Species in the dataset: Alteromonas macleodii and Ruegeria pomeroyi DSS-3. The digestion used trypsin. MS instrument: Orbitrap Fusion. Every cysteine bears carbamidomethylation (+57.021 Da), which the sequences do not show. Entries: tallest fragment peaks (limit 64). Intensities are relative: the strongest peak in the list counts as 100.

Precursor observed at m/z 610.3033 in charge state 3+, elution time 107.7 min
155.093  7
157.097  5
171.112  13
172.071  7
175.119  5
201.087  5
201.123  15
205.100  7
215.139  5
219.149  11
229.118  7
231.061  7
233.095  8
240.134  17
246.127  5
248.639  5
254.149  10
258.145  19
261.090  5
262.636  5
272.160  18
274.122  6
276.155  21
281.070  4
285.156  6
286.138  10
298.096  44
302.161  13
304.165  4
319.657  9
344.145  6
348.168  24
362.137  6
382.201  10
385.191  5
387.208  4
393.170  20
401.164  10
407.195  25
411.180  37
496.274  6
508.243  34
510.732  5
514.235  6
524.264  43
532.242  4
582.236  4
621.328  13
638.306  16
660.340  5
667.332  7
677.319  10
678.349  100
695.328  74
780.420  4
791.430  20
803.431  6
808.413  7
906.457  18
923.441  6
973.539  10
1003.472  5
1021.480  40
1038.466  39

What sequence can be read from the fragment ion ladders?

The precursor, m/z 610.3033 with charge state 3+, has neutral mass 1827.888 Da.

y series, reading in from the C-terminus, initial value water plus a proton (19.018):
y2 276.155: +257.137 = a gap that could be E + K, or R + T
y3 407.195: +131.040 = M
y4 508.243: +101.048 = T
y5 621.328: +113.085 = L/I
y6 678.349: +57.021 = G
y7 791.430: +113.081 = L/I
y8 906.457: +115.027 = D
y9 1021.480: +115.023 = D
Delta mass, final y ion to intact peptide (MH+): 807.42 = a gap (residues unknown)

Stepping through the b ions from the N-terminus, beginning from a proton (1.007):
b2 298.096: +297.089 = a gap that could be C(+57.02) + H
b3 411.180: +113.084 = L/I
b4 524.264: +113.084 = L/I
b5 638.306: +114.042 = N
b6 695.328: +57.022 = G
b7 808.413: +113.085 = L/I
b8 923.441: +115.028 = D
b9 1038.466: +115.025 = D

So far the sequence reads {297.089}LLNGLDDLGLTM{257.137}, with masses in place of the unread parts. L stands for leucine or isoleucine, which have the same mass.

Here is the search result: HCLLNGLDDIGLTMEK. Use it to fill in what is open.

Gap 297.089 -> HC[Carbamidomethyl] (297.090)
Gap 257.137 -> EK (257.138)
The whole peptide comes to 1827.886 Da, against 1827.888 measured.

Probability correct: 99%
Identified fragments: int. GL at 171.11 | int. NG at 172.07 | int. LD-CO at 201.12 | int. TM-CO at 205.10 | int. LT at 215.14 | int. LD at 229.12 | int. DD at 231.06 | int. TM at 233.10 | int. CL-CO at 246.13 | int. GLT-H2O at 254.15 | y2-H2O at 258.15 | int. ME at 261.09 | b4 2+ at 262.64 | int. GLT at 272.16 | int. CL at 274.12 | y2 at 276.16 | int. LNG at 285.16 | int. GLD at 286.14 | b2 at 298.10 | y5-H2O 2+ at 302.16 | b5 2+ at 319.66 | int. LDD at 344.15 | b6 2+ at 348.17 | int. TME at 362.14 | int. CLL at 387.21 | b3-H2O at 393.17 | int. GLDD at 401.16 | y3 at 407.20 | b3 at 411.18 | y4 at 508.24 | b9-H2O 2+ at 510.73 | b4 at 524.26 | y5 at 621.33 | b5 at 638.31 | y6-H2O at 660.34 | a6 at 667.33 | b6-H2O at 677.32 | y6 at 678.35 | b6 at 695.33 | a7 at 780.42 | y7 at 791.43 | b7 at 808.41 | y8 at 906.46 | b8 at 923.44 | y9-H2O at 1003.47 | y9 at 1021.48 | b9 at 1038.47